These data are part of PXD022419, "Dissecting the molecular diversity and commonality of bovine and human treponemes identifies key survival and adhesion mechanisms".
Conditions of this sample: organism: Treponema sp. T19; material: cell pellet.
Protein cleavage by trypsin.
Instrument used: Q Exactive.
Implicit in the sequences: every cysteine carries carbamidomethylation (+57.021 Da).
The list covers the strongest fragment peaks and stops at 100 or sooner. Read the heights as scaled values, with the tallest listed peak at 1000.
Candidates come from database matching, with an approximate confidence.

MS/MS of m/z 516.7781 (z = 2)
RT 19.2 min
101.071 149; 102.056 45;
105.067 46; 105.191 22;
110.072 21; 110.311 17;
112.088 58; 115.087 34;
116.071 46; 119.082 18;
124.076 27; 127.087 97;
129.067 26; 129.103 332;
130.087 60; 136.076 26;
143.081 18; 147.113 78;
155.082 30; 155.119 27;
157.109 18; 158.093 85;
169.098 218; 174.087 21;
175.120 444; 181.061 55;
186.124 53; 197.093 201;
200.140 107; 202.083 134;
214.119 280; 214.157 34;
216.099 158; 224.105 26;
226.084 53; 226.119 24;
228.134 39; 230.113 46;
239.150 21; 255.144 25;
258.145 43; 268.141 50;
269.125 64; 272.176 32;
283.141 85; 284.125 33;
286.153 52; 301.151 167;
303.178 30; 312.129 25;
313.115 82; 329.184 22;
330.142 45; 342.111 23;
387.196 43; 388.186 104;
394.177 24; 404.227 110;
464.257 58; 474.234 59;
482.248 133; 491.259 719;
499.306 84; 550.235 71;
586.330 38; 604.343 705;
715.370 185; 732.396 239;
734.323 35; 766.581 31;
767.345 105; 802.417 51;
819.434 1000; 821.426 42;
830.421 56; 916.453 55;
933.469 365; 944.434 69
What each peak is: y1 +R = 175.120, y2 +Q = 303.178, y3 +T = 404.227, y4 +S = 491.259, y5 +L = 604.343, y6 +Q = 732.396, y7 +S = 819.434, y8 +N = 933.469, b2 +VN = 214.119, b3 +S = 301.151, y1-H2O = 157.109, y1-NH3 = 158.093, y2-NH3 = 286.153, y3-NH3 = 387.196, y4-NH3 = 474.234, y5-H2O = 586.330, y6-NH3 = 715.370, y8-NH3 = 916.453, b2-NH3 = 197.093, b3-H2O = 283.141, b3-NH3 = 284.125, a2 = 186.124, NS-CO internal = 174.087, NS internal = 202.083, SQ internal = 216.099, TQ internal = 230.113, NSQ-H2O internal = 312.129, SQL internal = 329.184, NSQ internal = 330.142, imm Q = 101.071, imm R-NH3 = 112.088
Assignment: VNSQLSTQR - 0.99
PTMs: none
Error: +5.5 ppm
Explained intensity: 67%
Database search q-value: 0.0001
Protein match: Flagellar hook-associated protein 3 (HMPREF9195_00147, A0AA87TG09)
Location: 27-35
Order not fixed by the main ion series: none